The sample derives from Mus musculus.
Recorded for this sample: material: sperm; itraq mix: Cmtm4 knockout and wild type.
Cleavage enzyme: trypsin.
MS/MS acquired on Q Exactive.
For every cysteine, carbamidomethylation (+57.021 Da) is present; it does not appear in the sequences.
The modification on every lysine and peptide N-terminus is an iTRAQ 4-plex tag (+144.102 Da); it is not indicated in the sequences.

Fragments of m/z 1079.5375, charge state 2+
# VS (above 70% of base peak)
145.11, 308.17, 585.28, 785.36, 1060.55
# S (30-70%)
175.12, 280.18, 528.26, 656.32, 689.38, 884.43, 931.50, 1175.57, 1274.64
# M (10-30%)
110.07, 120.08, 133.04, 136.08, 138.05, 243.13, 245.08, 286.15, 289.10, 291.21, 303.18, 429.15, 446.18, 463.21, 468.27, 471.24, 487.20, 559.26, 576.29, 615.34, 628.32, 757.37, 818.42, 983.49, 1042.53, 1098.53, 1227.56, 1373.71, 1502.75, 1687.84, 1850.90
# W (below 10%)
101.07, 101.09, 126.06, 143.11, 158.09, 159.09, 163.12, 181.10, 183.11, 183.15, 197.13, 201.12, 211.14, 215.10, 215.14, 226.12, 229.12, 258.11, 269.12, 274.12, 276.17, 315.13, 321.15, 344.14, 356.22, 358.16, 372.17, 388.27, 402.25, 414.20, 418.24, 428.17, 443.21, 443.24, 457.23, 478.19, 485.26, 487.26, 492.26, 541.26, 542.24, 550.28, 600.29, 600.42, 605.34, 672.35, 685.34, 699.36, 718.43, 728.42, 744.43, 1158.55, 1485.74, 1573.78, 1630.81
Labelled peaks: y1 (175.12), y2 (303.18), y3 (463.21), y4 (576.29), y5 (689.38), y6 (818.42), y7 (931.50), y8 (1060.55), y9 (1175.57), y10 (1274.64), y11 (1373.71), y12 (1502.75), y13 (1573.78), y14 (1630.81), y15 (1687.84), y16 (1850.90), b1 (308.17), b2 (471.24), b3 (528.26), b4 (585.28), b5 (656.32), b6 (785.36), b7 (884.43), b8 (983.49), b9 (1098.53), b10 (1227.56), y1-NH3 (158.09), y2-NH3 (286.15), y3-NH3 (446.18), y4-NH3 (559.26), y5-NH3 (672.35), y8-H2O (1042.53), y9-NH3 (1158.55), a1 (280.18), a2 (443.24), a5 (628.32), a6 (757.37), int(EV-CO) (201.12), int(VD) (215.10), int(EI-CO) (215.14), int(EV) (229.12), int(EI) (243.13), int(DE) (245.08), int(GAE) (258.11), int(LC) (274.12), int(CQ) (289.10), int(GGAE) (315.13), int(VDE) (344.14), int(IEL) (356.22), int(DEI) (358.16), int(EIE) (372.17), int(EVVD) (443.21), int(VDEI) (457.23), int(EIEL) (485.26), int(DEIE) (487.20), immonium Q (101.07), immonium C(cam) (133.04), immonium Y (136.08), whole tag (145.11)
Candidates, best first:
- YYGGAEVVDEIELLCQR - very high
Mods: only the fixed ones
Calculated monoisotopic mass: 2157.0534 Da
Precursor mass error: +3.3 ppm
Matched intensity: 82%
Bond coverage: 16 of 16
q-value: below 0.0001
Precursor neutral mass: 2157.060 Da
Order not fixed by the main ion series: none